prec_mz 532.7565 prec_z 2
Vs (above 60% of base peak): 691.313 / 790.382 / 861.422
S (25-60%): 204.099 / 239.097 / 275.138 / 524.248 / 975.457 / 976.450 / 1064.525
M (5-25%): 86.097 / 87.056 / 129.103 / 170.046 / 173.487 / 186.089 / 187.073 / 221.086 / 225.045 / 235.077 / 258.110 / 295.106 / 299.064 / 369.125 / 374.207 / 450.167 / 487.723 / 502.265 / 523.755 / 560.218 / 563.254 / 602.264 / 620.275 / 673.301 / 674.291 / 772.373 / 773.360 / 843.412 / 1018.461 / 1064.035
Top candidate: LSM(+15.99)SQGAVANA, 99%
Monoisotopic mass: 1063.4968 Da | Cleavages seen: 6 of 10 | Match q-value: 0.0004
What each peak is: {"b8": 790.382, "b9": 861.422, "b7": 691.313, "precursor-NH3^2+": 524.248, "y2": 204.099, "b10": 975.457, "y3": 275.138, "y2-H2O": 186.089, "y2-NH3": 187.073, "y3-NH3": 258.110, "b6": 620.275, "b7-H2O": 673.301, "imm. N": 87.056, "y4": 374.207, "precursor-H2O^2+": 523.755, "b5": 563.254, "b8-H2O": 772.373, "b7-NH3": 674.291, "SM(+15.99) internal": 235.077, "imm. L/I": 86.097, "b9-H2O": 843.412, "y6": 502.265, "b6-H2O": 602.264, "b8-NH3": 773.360, "SM(+15.99)SQ internal": 450.167}

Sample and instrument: The specimen is from Homo sapiens. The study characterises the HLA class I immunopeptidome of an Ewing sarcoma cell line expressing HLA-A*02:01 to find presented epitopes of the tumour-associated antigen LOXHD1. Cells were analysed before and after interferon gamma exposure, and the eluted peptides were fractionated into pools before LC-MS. Sample details: run type: fraction series; strain: SK-N-MC expressing HLA-A*02:01; material: cells; health: Ewing sarcoma; treatment: untreated; extract: HLA class I peptides (bb7.2 immunoprecipitation); fraction: 2. Digestion: none; peptides measured without protease treatment. Spectra from Orbitrap Fusion.